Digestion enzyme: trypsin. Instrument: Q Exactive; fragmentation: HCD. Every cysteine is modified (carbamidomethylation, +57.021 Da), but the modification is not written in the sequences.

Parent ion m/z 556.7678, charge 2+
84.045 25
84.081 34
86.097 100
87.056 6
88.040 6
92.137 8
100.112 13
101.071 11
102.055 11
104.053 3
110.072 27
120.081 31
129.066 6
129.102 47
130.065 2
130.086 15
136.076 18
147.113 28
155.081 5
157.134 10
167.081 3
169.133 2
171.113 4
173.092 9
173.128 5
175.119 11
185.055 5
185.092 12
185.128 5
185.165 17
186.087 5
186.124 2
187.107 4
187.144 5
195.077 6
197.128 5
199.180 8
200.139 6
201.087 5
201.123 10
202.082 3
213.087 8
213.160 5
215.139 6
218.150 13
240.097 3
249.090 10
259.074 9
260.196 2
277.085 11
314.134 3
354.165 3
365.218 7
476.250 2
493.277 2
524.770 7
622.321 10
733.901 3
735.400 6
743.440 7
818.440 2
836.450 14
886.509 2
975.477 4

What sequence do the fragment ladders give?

From precursor m/z 556.7678 and charge 2+, the neutral mass comes to 1111.521 Da.

y ions read from the C-terminal end; the starting point is water plus a proton (19.018):
y1 147.113: +128.095 = K
y2 218.150: +71.037 = A
y3 365.218: +147.068 = F
y4 493.277: +128.059 = Q
y5 622.321: +129.044 = E
y6 735.400: +113.079 = L/I
y7 836.450: +101.050 = T
Delta (MH+ - last y): 276.08 = tentatively E + M(+15.99), order unknown

Result: [276.08]TLEQFAK, incomplete where a mass is shown. L stands for leucine or isoleucine, which have the same mass.

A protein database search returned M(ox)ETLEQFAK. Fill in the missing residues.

276.08 = M(ox)E (calculated 276.078)
The peptide's calculated mass is 1111.522 Da.

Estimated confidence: almost certain
Interpreted peaks: 84.045 is imm E-H2O, 84.081 is imm K-NH3, 86.097 is imm L/I, 101.071 is imm Q, 102.055 is imm E, 104.053 is imm M, 120.081 is imm F, 129.102 is y1-H2O, 130.086 is y1-NH3, 147.113 is y1, 187.144 is internal TL-CO, 197.128 is internal TL-H2O, 200.139 is y2-H2O, 201.123 is y2-NH3, 213.087 is b2-CH4SO, 215.139 is internal TL, 218.150 is y2, 249.090 is a2, 259.074 is b2-H2O, 277.085 is b2, 314.134 is b3-CH4SO, 365.218 is y3, 476.250 is y4-NH3, 493.277 is y4, 524.770 is precursor-CH4SO++, 622.321 is y5, 735.400 is y6, 818.440 is y7-H2O, 836.450 is y7